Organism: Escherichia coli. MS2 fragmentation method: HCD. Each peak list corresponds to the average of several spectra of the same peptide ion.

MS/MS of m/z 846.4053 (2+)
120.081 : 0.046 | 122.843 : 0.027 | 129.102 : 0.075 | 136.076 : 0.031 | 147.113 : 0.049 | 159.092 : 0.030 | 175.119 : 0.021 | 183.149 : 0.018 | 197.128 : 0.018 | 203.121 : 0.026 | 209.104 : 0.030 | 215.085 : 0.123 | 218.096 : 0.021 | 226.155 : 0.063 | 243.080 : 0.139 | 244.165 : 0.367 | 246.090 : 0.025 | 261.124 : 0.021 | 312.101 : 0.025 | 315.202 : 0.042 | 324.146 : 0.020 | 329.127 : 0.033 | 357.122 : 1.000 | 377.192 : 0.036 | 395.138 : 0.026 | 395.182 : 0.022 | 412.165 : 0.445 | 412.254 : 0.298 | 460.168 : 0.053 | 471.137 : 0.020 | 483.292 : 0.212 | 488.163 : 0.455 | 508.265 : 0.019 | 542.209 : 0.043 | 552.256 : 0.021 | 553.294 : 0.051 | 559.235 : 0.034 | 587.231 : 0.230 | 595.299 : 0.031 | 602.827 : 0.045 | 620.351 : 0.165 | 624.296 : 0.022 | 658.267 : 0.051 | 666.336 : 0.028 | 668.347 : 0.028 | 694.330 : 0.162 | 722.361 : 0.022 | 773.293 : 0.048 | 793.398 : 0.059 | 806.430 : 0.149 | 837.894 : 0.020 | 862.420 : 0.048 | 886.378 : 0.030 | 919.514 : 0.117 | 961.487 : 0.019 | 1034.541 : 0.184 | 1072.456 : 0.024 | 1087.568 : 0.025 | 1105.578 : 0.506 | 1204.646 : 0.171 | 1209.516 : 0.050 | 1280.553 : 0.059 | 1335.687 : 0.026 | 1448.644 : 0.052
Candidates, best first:
  C[+39.9949]VNMVADLWHAPAPK, almost certain, 99%
Mods: cyclised carbamidomethylation on C1
Calculated monoisotopic mass: 1690.7960 Da
Bond coverage: 13 of 14
Fragment matches: 357.122 = b3; 1105.578 = y10; 488.163 = b4; 244.165 = y2; 412.254 = y4; 587.231 = b5; 483.292 = y5; 1034.541 = y9; 1204.646 = y11; 620.351 = y6; 806.430 = y7; 243.080 = b2; 215.085 = a2; 919.514 = y8; 129.102 = y1-H2O; 226.155 = y2-H2O; 1280.553 = b11; 460.168 = a4; 1448.644 = b13; 553.294 = y10(2+); 658.267 = b6; 1209.516 = b10; 147.113 = y1; 773.293 = b7; 602.827 = y11(2+); 315.202 = y3; 377.192 = int(HAPA); 559.235 = a5; 329.127 = a3; 886.378 = b8; 159.092 = Imm-W; 209.104 = int(HA); 668.347 = y12(2+); 1335.687 = y12; 246.090 = int(NM); 1087.568 = y10-H2O; 1072.456 = b9; 395.182 = int(WHA); 218.096 = int(NM-CO); 552.256 = int(DLWH); 471.137 = b4-NH3; 837.894 = precursor-NH3(2+); 324.146 = int(WH); 508.265 = int(LWHA)